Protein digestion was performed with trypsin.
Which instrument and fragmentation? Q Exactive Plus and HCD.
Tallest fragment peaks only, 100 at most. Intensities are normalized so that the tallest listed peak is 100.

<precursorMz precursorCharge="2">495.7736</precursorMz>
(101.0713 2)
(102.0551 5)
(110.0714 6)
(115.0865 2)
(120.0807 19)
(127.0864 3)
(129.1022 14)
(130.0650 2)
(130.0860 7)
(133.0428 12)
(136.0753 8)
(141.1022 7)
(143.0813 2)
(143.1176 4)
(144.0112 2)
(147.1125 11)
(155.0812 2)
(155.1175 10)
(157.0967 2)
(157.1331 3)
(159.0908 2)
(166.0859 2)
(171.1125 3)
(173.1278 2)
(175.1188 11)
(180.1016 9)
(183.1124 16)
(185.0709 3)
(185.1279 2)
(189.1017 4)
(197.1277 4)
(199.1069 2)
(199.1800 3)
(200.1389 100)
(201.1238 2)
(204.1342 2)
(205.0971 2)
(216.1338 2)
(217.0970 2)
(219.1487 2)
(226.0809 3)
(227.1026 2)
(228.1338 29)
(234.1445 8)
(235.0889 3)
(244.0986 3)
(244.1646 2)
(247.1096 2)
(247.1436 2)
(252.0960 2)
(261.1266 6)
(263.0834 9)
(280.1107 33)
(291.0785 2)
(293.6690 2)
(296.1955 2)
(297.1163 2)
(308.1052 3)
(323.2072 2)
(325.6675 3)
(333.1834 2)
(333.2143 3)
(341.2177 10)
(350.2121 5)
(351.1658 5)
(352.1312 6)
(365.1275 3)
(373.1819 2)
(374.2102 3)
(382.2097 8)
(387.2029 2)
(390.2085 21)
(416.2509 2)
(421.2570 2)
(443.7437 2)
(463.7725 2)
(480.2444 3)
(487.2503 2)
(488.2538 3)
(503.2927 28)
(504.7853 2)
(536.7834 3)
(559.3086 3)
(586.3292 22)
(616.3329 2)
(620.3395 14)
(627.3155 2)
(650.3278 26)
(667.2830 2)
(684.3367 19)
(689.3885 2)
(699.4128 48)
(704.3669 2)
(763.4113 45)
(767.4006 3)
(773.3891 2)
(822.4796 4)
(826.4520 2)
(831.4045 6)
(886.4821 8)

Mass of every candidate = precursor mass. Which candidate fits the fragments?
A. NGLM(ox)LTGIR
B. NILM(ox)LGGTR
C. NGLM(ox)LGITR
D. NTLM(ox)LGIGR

Choice B, NILM(ox)LGGTR. Looking at matched b and y ions, we get 1 for A, 11 for B, 1 for C and 1 for D.

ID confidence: 99%
Marked peaks:
mz,ion
200.1389,a2
699.4128,y7-CH4SO
763.4113,y7
228.1338,b2
503.2927,y5
650.3278,y6
586.3292,y6-CH4SO
390.2085,y4
175.1188,y1
341.2177,b3
382.2097,y7++
350.2121,y7-CH4SO++
374.2102,internal ILM(ox)
325.6675,y6++
488.2538,b4
333.1834,y3
293.6690,y6-CH4SO++
373.1819,y4-NH3
463.7725,parent-CH4SO++
323.2072,b3-H2O
Looks chimeric with: C(cam)FGFM(ox)VSK [z=2] - y1 147.1125, y2 234.1445, b2 308.1052, y3 333.2143, b3 365.1275, y4 480.2444, y5 627.3155, y6 684.3367, y7 831.4045